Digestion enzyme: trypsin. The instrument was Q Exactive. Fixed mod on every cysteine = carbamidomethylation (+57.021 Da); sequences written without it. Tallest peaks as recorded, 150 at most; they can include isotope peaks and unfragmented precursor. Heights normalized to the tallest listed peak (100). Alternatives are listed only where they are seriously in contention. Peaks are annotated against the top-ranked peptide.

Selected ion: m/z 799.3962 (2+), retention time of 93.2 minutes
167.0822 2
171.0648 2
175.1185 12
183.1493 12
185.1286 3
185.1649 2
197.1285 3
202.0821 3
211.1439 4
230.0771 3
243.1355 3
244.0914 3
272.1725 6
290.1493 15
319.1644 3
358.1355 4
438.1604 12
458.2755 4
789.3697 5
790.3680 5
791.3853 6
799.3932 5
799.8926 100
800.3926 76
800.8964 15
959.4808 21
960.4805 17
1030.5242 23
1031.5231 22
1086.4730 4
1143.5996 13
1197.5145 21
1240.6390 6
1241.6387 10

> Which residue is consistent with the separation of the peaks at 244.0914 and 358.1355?
Spacing 114.0441 -> asparagine (N), residue mass 114.0429.

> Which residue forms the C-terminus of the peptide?
Arginine, symbol R.

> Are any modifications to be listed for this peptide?
Nope.

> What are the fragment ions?
175.1185 [y1+]; 183.1493 [internal PI-CO]; 185.1286 [internal IA]; 197.1285 [internal VP]; 202.0821 [internal DN-CO]; 211.1439 [internal PI]; 230.0771 [internal DN]; 244.0914 [b3+]; 272.1725 [y2+]; 358.1355 [b4+]; 438.1604 [b5-NH3+]; 458.2755 [y4+]; 789.3697 [y7+]; 799.3932 [precursor++]; 959.4808 [y9+]; 960.4805 [y9+ iso1]; 1030.5242 [y10+]; 1031.5231 [y10+ iso1]; 1143.5996 [y11+]; 1240.6390 [y12+]

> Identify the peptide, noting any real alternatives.
AGDNPIAGLTDDSVPR
Match confidence: firm

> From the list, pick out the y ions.
y1, y2, y4, y7, y9, y10, y11 and y12.